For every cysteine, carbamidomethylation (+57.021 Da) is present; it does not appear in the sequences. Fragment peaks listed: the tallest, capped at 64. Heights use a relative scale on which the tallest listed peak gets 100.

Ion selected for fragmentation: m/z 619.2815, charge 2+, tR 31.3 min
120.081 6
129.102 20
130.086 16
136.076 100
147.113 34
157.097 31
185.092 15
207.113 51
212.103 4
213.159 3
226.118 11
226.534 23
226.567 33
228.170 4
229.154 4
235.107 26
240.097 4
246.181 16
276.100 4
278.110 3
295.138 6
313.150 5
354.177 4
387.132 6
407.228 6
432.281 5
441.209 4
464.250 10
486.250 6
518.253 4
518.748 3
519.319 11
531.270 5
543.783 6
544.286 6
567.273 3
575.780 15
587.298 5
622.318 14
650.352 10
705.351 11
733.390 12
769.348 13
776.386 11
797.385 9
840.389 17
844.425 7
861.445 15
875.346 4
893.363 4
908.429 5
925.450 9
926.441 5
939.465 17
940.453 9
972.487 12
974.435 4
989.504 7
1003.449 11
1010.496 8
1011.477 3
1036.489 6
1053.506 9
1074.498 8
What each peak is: 147.113 y1 +K, 407.228 y3 +PY, 464.250 y4 +G, 622.318 y6 +GT, 769.348 y7 +M(ox), 840.389 y8 +A, 1003.449 y9 +Y, 1074.498 y10 +A, 235.107 b2 +YA, 129.102 y1-H2O, 130.086 y1-NH3, 705.351 y7-CH4SO, 1010.496 y10-CH4SO, 207.113 a2, 276.100 internal-AM(ox)G, 313.150 internal-GTGP, 136.076 imm. Y
Peptide matches:
- YAYAM(ox)GTGPYK, 99%
PTMs: oxidation on M5 | Elemental formula: C57H80N12O17S | Calculated mass: 1236.5485 Da | Bonds covered: 8 of 10 | Source protein: ABC transporter substrate-binding protein (CBS1_09695, A0ABX5QTY2) | Location: 249-259 | Specificity: one end was not made by the enzyme | Residues whose order the peaks leave open: G6-T7, P9-Y10

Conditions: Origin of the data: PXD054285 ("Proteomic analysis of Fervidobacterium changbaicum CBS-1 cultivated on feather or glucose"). Sampled organism(s): Fervidobacterium changbaicum. Sample conditions: strain: CBS-1; genome: CP026721. Proteins were digested with trypsin. Measured on Orbitrap Exploris 480.